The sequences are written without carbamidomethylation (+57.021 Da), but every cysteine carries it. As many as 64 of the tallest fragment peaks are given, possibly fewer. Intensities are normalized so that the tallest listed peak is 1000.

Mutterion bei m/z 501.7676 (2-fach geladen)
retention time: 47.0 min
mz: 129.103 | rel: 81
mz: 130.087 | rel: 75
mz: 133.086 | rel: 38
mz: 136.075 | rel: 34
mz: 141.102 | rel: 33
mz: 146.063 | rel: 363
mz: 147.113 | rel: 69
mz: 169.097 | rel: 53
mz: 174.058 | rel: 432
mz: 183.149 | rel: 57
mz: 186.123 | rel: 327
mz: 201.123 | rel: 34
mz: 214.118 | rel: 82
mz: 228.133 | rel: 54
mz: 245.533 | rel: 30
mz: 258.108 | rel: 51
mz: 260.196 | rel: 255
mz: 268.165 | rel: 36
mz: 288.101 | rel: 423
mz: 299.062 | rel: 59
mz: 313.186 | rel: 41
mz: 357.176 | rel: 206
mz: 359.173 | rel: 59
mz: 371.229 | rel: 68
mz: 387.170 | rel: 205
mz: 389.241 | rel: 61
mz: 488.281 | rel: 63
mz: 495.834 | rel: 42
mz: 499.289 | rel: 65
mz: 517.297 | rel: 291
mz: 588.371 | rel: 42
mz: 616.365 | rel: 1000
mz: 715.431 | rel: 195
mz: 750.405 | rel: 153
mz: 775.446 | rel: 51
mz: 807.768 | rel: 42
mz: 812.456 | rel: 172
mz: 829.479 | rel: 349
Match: (+42.01)-MNVVQEIK - 0.99
Molecular formula: C43H75N11O14S
Calculated monoisotopic mass: 1001.5216 Da
Error: -0.9 ppm
Explained intensity: 87%
From protein: Protein associated with UVRAG as autophagy enhancer (RUBCNL, Q9H714)
Location: 388-395
Measured neutral mass: 1001.521 Da
Peaks accounted for:
ion	m/z
y1-H2O	129.103
y1-NH3	130.087
a1	146.063
y1	147.113
b1	174.058
int NV-CO	186.123
int NV	214.118
int VQ	228.133
int QE	258.108
y2	260.196
b2	288.101
int NVV	313.186
int VQE	357.176
a3	359.173
y3-H2O	371.229
b3	387.170
y3	389.241
y4-H2O	499.289
y4	517.297
y5	616.365
y6	715.431
y7-NH3	812.456
y7	829.479

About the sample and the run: The specimen is from Homo sapiens. Spectra were acquired by HCD fragmentation.